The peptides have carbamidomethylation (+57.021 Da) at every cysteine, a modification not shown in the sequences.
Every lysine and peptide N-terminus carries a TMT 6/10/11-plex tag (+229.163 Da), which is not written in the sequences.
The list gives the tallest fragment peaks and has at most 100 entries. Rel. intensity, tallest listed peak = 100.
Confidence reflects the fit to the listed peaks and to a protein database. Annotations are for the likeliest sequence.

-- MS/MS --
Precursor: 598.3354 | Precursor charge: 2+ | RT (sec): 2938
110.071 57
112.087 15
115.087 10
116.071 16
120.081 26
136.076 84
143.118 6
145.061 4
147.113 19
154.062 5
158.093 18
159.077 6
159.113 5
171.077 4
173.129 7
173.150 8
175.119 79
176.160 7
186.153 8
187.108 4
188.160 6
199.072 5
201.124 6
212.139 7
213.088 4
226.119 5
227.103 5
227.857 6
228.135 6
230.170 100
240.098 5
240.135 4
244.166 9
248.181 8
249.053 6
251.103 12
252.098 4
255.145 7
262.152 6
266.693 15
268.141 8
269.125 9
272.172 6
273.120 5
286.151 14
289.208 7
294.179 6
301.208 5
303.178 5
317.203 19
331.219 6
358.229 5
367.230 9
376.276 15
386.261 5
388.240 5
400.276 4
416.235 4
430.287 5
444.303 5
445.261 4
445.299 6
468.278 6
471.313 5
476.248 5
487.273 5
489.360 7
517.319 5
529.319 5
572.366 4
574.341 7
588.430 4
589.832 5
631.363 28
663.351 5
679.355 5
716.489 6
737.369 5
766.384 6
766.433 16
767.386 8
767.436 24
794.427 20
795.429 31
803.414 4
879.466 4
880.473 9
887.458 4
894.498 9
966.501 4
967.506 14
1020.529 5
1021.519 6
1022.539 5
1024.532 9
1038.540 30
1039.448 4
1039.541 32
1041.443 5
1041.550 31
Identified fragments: 175.119 y1 +R | 303.178 y2 +Q | 679.355 y6 | 766.384 y7 +S | 879.466 y8 +I | 317.203 b1 +S | 430.287 b2 +I | 517.319 b3 +S | 574.341 b4 +G | 631.363 b5 +G | 794.427 b6 +Y | 158.093 y1-NH3 | 286.151 y2-NH3 | 289.208 a1 | 766.433 a6 | 112.087 imm. R-NH3 | 136.076 imm. Y | 230.170 whole tag
Ranking: {"SISGGYVQR": "very strong, 99%"}
Modifications: only the fixed ones
Molecular formula: C49[13C]4H87N14[15N]O16
Calculated monoisotopic mass: 1194.6560 Da
Precursor error: +0.2 ppm
Explained intensity: 38%
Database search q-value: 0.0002
From protein: LP18708p (nocte, Q9W2U7)
Taxon: Drosophila melanogaster
Observed mass: 1194.656 Da
Order not fixed by the main ion series: none

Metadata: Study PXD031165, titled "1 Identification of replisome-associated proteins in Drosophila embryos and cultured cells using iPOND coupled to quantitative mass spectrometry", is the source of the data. Sample source (organism): Drosophila melanogaster. Recorded for this sample: extract: iPOND streptavidin pull-down of EdU-labelled nascent chromatin; multiplexed conditions: EdU pulse and thymidine chase replicates. The enzyme used for digestion was trypsin. Fragmentation method: HCD.